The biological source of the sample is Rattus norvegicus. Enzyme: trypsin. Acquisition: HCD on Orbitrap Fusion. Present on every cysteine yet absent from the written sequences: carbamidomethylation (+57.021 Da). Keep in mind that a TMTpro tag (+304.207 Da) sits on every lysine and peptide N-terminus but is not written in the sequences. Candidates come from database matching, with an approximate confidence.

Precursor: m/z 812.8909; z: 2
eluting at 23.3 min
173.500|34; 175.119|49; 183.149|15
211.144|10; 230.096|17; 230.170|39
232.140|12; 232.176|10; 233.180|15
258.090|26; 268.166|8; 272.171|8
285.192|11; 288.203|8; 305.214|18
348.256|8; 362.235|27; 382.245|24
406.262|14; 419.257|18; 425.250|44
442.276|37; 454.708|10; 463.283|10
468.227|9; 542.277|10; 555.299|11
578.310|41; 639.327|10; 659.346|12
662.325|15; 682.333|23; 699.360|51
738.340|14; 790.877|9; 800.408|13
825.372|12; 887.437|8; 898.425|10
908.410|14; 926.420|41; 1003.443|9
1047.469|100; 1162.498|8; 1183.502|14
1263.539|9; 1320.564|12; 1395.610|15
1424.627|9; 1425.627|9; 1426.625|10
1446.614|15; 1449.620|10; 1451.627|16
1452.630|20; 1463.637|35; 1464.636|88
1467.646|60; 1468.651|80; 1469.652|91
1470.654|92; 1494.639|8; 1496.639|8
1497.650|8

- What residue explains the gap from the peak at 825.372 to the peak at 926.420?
  Taking the difference yields 101.048, in agreement with threonine (T), residue mass 101.048.

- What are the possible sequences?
  GTDCSTPCPLGR (confidence 99%)

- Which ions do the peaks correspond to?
  1047.469: y9, 699.360: y6, 175.119: y1, 425.250: y4-NH3, 926.420: b6, 578.310: b3, 442.276: y4, 362.235: b1, 682.333: y6-NH3, 305.214: intact tag, 908.410: b6-H2O, 1183.502: b8, 738.340: b4, 800.408: y7, 825.372: b5, 232.140: y2, 898.425: a6, 463.283: b2, 468.227: internal PCPL, 1263.539: y11, 887.437: y8, 1162.498: y10, 268.166: internal PLG

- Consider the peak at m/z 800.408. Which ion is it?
  m/z 800.408 is assigned as y7, that is, the last 7 residues (TPCPLGR), charge 1+.

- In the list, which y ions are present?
  y1, y2, y4, y6, y7, y8, y9, y10 and y11.

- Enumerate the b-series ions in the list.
  b1, b2, b3, b4, b5, b6 and b8.